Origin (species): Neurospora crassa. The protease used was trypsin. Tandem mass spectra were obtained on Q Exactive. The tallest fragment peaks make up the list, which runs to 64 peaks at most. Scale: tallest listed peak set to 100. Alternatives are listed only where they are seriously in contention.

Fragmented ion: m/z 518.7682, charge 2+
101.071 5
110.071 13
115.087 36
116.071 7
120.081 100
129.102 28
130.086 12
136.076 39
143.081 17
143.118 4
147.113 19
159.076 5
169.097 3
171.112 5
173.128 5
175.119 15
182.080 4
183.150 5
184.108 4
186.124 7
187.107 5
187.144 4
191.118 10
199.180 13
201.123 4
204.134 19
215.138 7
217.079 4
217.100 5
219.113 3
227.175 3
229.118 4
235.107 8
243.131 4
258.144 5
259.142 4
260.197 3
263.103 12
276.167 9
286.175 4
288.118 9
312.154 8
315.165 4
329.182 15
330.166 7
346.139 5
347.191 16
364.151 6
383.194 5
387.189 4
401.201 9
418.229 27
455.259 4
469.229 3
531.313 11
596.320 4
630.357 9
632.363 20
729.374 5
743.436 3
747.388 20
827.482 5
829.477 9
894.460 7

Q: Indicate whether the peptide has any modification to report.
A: Yes, report methylation on E8.

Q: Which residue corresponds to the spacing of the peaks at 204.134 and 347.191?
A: The residue mass of glutamate (E) with methylation is 143.058, which matches the gap of 143.057.

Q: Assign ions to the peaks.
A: 147.113 (y1), 204.134 (y2), 347.191 (y3), 418.229 (y4), 531.313 (y5), 632.363 (y6), 747.388 (y7), 894.460 (y8), 143.081 (b2), 129.102 (y1-H2O), 130.086 (y1-NH3), 186.124 (y2-H2O), 187.107 (y2-NH3), 329.182 (y3-H2O), 330.166 (y3-NH3), 401.201 (y4-NH3), 729.374 (y7-H2O), 115.087 (a2), 187.144 (int(TL-CO)), 191.118 (int(AF-CO)), 215.138 (int(TL)), 219.113 (int(AF)), 235.107 (int(FD-CO)), 263.103 (int(FD)), 286.175 (int(TLA)), 346.139 (int(FDT-H2O)), 364.151 (int(FDT)), 120.081 (imm F)

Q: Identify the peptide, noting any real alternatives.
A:
1. AAFDTLAE(+14.02)GK: 90%